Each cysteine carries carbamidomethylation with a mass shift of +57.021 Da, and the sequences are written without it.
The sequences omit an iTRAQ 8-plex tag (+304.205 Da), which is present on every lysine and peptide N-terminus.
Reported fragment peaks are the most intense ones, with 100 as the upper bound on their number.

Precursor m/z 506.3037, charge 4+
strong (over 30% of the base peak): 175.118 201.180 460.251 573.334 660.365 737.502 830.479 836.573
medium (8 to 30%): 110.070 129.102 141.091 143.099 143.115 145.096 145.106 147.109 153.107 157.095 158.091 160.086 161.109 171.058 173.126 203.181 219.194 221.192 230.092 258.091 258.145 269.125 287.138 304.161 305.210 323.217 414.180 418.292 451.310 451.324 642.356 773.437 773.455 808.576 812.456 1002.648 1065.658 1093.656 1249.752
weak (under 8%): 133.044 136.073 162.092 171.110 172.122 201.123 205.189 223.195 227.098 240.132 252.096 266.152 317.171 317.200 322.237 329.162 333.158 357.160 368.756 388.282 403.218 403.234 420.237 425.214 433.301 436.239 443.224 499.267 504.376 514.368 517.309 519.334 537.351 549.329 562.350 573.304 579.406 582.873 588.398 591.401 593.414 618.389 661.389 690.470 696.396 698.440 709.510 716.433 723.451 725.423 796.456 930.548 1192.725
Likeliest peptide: KVPCVGLSIGVER
How sure: 0.99
Competing matches: none close
Modified residues: only the fixed ones
Molecular formula: C75[13C]14H156N24[15N]2O24S
Theoretical neutral mass: 2021.1917 Da
Precursor error: -3.0 ppm
Backbone bonds with an ion: 11 of 12
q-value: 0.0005
Protein: Histidine--tRNA ligase, cytoplasmic (Hars1, Q61035)
Organism: Mus musculus
Peak assignments:
- y1, 175.118
- y2, 304.161
- y3, 403.234
- y4, 460.251
- y5, 573.334
- y6, 660.365
- y7, 773.455
- y8, 830.479
- b1, 737.502
- b2, 836.573
- b4, 1093.656
- b5, 1192.725
- b6, 1249.752
- y1-NH3, 158.091
- y2-NH3, 287.138
- y4-NH3, 443.224
- y6-H2O, 642.356
- y8-H2O, 812.456
- b8-H2O++, 716.433
- a1, 709.510
- a2, 808.576
- internal VG-CO, 129.102
- internal VG, 157.095
- internal LS-CO, 173.126
- internal LS, 201.123
- internal GLS-H2O, 240.132
- internal PC, 258.091
- internal GLS, 258.145
- internal VPC, 357.160
- internal PCVG, 414.180
- imm. C(cam), 133.044
- whole tag, 305.210

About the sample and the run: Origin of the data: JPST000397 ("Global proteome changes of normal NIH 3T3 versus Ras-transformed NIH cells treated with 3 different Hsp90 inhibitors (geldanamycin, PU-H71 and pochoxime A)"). The biological material was derived from Mus musculus. Digestion protease: trypsin. Instrument = TripleTOF 5600.